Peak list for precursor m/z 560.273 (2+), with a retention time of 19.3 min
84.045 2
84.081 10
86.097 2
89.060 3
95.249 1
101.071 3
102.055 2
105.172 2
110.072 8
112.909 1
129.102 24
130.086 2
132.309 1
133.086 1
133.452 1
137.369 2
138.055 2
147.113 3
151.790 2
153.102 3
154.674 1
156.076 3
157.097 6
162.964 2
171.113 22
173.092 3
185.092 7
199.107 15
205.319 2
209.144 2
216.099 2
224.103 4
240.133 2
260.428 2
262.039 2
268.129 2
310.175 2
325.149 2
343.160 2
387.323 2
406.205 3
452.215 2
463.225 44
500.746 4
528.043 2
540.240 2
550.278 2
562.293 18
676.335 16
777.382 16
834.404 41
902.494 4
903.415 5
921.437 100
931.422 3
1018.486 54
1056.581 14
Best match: TPSGTNVGSSGR (confidence 0.99)
Chemical formula: C43H74N16O19; Calculated mass: 1118.5316 Da; Explained intensity: 78%; Species: Homo sapiens; Neutral mass: 1118.531 Da; Residues whose order the peaks leave open: S9-R12
Assignments: 406.21: y4; 463.23: y5; 562.29: y6; 676.34: y7; 777.38: y8; 834.40: y9; 921.44: y10; 1018.49: y11; 199.11: b2; 343.16: b4; 452.22: y10-H2O²⁺; 500.75: y11-H2O²⁺; 268.13: b3-H2O; 325.15: b4-H2O; 540.24: b6-H2O; 171.11: a2; 129.10: int VG-CO; 157.10: int VG; 185.09: int PS; 216.10: int TN

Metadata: Species sampled: Homo sapiens. Sample conditions: material: ovarian tumor tissue; clinical group: high-grade serous ovarian carcinoma; extract: MHC class I immunoprecipitated peptides (W6/32). Which protease was used? None; the peptides were measured undigested. Measurements were performed with Q Exactive HF as the instrument.